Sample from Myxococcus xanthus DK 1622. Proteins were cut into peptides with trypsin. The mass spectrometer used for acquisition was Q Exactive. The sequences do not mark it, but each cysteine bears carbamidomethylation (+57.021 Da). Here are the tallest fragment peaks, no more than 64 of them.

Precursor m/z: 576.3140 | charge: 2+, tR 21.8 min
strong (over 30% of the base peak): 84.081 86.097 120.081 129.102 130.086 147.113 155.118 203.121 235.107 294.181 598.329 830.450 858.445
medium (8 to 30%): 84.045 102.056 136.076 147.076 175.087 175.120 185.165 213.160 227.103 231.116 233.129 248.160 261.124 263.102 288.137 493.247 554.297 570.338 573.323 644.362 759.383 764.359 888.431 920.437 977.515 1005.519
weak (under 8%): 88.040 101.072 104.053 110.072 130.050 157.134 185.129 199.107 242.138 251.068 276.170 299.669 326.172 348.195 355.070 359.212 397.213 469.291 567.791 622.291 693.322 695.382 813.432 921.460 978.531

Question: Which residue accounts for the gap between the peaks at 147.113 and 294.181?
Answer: The residue matching the gap of 147.068 is phenylalanine (F), residue mass 147.068.

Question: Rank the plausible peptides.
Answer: RIGAAEPYFK (near certain)

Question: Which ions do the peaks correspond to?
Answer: 147.113 -> y1, 294.181 -> y2, 554.297 -> y4, 469.291 -> b5, 598.329 -> b6, 299.669 -> b6++, 695.382 -> b7, 348.195 -> b7++, 858.445 -> b8, 1005.519 -> b9, 129.102 -> y1-H2O, 130.086 -> y1-NH3, 276.170 -> y2-H2O, 977.515 -> y9-H2O, 570.338 -> a6, 830.450 -> a8, 199.107 -> int(EP-CO), 227.103 -> int(EP), 233.129 -> int(PY-CO), 261.124 -> int(PY), 84.045 -> imm(E-H2O), 84.081 -> imm(K-NH3), 86.097 -> imm(L/I), 102.056 -> imm(E), 120.081 -> imm(F), 136.076 -> imm(Y)
Looks chimeric with: DFEDAPEVTK/2 at m/z 575.77, with 248.160 -> y2, 263.102 -> b2, 573.323 -> y5, 644.362 -> y6, 759.383 -> y7, 888.431 -> y8